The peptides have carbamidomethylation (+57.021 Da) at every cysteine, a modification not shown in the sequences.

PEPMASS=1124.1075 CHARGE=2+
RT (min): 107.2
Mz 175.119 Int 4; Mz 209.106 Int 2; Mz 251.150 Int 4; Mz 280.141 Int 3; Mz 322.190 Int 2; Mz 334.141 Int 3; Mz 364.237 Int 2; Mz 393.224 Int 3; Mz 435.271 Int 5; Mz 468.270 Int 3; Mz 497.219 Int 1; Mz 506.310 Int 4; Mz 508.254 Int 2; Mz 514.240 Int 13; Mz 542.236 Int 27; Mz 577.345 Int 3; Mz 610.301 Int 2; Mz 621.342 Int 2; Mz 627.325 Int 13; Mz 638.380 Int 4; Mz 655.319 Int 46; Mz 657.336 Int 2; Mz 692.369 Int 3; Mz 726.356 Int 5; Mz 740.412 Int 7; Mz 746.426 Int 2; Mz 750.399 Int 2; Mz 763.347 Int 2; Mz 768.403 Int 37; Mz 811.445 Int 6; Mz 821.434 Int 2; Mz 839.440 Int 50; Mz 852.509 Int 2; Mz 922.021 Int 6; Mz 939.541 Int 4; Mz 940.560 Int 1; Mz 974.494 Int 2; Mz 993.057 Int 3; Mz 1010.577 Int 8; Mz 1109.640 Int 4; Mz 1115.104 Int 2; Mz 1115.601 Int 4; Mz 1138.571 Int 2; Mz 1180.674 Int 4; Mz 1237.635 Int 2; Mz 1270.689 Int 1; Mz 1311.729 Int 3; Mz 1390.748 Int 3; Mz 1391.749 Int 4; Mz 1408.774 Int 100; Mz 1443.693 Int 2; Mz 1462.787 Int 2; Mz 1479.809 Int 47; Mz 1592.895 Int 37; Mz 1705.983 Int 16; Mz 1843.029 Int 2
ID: FDAAHLLAPMAVASTLGLGHVR (99%)
Chemical formula: C101H163N29O27S
Explained intensity: 94%
Order not shown by the fragments: F1-D2, T15-L16, G17-L18, G19-V21
Annotation:
| m/z | ion |
|---|---|
| 1408.774 | y14 |
| 839.440 | b8 |
| 1479.809 | y15 |
| 655.319 | b6 |
| 1592.895 | y16 |
| 768.403 | b7 |
| 542.236 | b5 |
| 1705.983 | y17 |
| 514.240 | a5 |
| 627.325 | a6 |
| 1010.577 | y10 |
| 740.412 | y15++ |
| 922.021 | y18++ |
| 811.445 | a8 |
| 435.271 | AHLL internal |
| 939.541 | y9 |
| 251.150 | HL internal |
| 1180.674 | y12 |
| 1109.640 | y11 |
| 1391.749 | y14-NH3 |
| 175.119 | y1 |
| 638.380 | y6 |
| 1115.601 | p-NH3++ |
| 393.224 | AAHL internal |
| 1311.729 | y13 |
| 993.057 | y20++ |
| 1390.748 | y14-H2O |
| 280.141 | AAH internal |
| 334.141 | b3 |
| 468.270 | y4 |
| 322.190 | AHL internal |
| 1237.635 | b12 |
| 1115.104 | p-H2O++ |
| 750.399 | b7-H2O |
| 364.237 | HLL internal |
| 821.434 | b8-H2O |
| 621.342 | y6-NH3 |
| 1138.571 | b11 |
| 852.509 | y8 |
| 1843.029 | y18 |
| 1462.787 | y15-NH3 |

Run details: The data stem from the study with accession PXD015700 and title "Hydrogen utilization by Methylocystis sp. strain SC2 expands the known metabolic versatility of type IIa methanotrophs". Organism: Methylocystis hydrogenophila. Conditions of this sample: strain: SC2; material: cells. Peptides were generated by digestion with trypsin. Instrument used: Q Exactive.